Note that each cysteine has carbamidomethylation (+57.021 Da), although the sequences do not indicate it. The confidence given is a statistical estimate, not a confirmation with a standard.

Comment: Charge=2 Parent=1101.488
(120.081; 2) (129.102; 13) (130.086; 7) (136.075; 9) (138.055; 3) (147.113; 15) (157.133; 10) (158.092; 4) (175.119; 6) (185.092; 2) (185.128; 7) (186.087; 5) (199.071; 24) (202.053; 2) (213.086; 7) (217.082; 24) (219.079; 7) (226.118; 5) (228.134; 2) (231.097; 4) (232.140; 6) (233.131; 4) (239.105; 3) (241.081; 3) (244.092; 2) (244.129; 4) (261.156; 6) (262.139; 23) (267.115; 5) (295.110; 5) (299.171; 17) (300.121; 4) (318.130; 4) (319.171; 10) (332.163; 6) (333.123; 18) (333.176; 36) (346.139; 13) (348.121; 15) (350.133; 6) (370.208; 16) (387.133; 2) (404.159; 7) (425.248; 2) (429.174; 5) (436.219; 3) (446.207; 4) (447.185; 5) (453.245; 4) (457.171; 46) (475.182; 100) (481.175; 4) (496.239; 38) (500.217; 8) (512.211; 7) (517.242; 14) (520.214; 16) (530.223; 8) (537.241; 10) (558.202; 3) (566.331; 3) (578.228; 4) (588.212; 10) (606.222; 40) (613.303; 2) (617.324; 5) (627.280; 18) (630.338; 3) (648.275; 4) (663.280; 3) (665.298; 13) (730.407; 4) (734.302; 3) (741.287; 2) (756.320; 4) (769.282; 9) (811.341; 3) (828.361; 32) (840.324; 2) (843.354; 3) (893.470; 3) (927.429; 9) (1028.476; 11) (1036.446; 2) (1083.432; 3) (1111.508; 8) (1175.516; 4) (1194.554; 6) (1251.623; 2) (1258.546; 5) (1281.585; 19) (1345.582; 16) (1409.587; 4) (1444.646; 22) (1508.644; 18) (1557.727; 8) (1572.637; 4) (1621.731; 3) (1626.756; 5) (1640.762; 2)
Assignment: EESETPDYTEQYINEINK (prob. 0.90)
Modifications: none; Monoisotopic mass: 2200.9648 Da; Cleavages seen: 7 of 17; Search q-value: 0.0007; Precursor neutral mass: 2200.961 Da
Interpreted peaks:
- 129.102: y1-H2O
- 130.086: y1-NH3
- 136.075: Y immonium
- 147.113: y1
- 231.097: a2
- 241.081: b2-H2O
- 244.129: y2-NH3
- 261.156: y2
- 318.130: a3
- 558.202: b5-H2O
- 617.324: y5
- 730.407: y6
- 893.470: y7
- 1251.623: y10
- 1626.756: y13

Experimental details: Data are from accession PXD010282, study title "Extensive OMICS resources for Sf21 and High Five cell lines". The study's record names Spodoptera frugiperda and Trichoplusia ni. Protease for the digest: trypsin. Note that fragments of known charge are reported as if singly charged.